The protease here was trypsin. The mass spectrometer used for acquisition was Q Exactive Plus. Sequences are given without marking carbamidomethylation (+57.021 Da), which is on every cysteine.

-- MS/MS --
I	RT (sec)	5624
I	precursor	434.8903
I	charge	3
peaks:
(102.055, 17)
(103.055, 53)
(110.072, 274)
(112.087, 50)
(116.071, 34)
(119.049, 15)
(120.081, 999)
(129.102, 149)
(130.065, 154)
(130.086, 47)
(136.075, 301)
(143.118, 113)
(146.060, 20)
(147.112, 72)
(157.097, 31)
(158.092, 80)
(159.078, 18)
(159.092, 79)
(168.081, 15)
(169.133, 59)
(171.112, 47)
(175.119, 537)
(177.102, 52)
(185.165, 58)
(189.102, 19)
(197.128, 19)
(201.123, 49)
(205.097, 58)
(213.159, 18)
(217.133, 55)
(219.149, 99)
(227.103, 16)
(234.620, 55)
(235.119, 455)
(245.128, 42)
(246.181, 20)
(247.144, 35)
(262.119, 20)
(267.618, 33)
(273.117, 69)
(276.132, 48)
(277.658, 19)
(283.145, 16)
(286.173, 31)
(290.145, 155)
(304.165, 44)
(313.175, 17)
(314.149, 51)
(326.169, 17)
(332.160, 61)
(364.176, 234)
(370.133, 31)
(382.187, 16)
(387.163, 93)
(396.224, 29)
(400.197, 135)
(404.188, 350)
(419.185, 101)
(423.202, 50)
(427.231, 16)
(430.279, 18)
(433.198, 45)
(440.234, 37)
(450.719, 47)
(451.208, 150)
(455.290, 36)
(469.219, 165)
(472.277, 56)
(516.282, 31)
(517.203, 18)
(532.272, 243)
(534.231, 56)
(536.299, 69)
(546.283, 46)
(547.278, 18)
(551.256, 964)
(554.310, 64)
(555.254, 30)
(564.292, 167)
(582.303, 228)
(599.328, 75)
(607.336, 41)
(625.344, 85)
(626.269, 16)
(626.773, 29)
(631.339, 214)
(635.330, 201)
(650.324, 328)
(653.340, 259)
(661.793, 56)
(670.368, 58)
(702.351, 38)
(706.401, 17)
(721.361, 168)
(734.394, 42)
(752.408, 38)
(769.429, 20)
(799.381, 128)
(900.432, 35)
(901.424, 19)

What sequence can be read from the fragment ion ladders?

The neutral mass of the precursor (m/z 434.8903, 3+) is 1301.649 Da.

y ladder (C-terminus first), start = water + proton (19.018):
y1 175.119: +156.101 = R
y2 290.145: +115.026 = D
y3 404.188: +114.043 = N
y4 551.256: +147.068 = F
y5 650.324: +99.068 = V
y6 721.361: +71.037 = A
Mass difference, last y ion to MH+: 581.30 = residues left unassigned

b series (read from the N-terminus; start 1.007, a proton):
b2 235.119: +234.112 = a gap that may be A + Y, or F + S, or H + P (this step gives no order)
b3 382.187: +147.068 = F
b4 469.219: +87.032 = S
b5 582.303: +113.084 = L/I
b6 653.340: +71.037 = A
b7 752.408: +99.068 = V

Combined: <234.112>FSLAVFNDR. These steps give only the mass of each gap. Any L could be I.

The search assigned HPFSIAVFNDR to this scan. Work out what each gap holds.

234.112 Da is HP, whose residues add up to 234.112.
Whole peptide: calculated 1301.652 Da, measured 1301.649.

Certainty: confident, 99%
Interpreted peaks: H immonium (110.072) | R-NH3 immonium (112.087) | F immonium (120.081) | int. AV-CO (143.118) | y1-NH3+ (158.092) | int. AV (171.112) | y1+ (175.119) | int. SI (201.123) | int. PF-CO (217.133) | int. VF-CO (219.149) | b2+ (235.119) | int. PF (245.128) | int. VF (247.144) | int. FN (262.119) | y4-NH3++ (267.618) | y2-NH3+ (273.117) | y4++ (276.132) | y2+ (290.145) | int. PFS-H2O (314.149) | int. PFS (332.160) | b3-H2O+ (364.176) | b3+ (382.187) | y3-NH3+ (387.163) | y3+ (404.188) | b4-H2O+ (451.208) | b4+ (469.219) | int. PFSIA (516.282) | y4-NH3+ (534.231) | y4+ (551.256) | a5+ (554.310) | b5-H2O+ (564.292) | b5+ (582.303) | a6+ (625.344) | b6-H2O+ (635.330) | y5+ (650.324) | b6+ (653.340) | y6+ (721.361) | b7-H2O+ (734.394) | b7+ (752.408)
Likely co-fragmented peptide: KGLNWAVLEDR (3+), giving y3+ (419.185) | y4+ (532.272) | b5+ (599.328) | y5+ (631.339) | b6+ (670.368)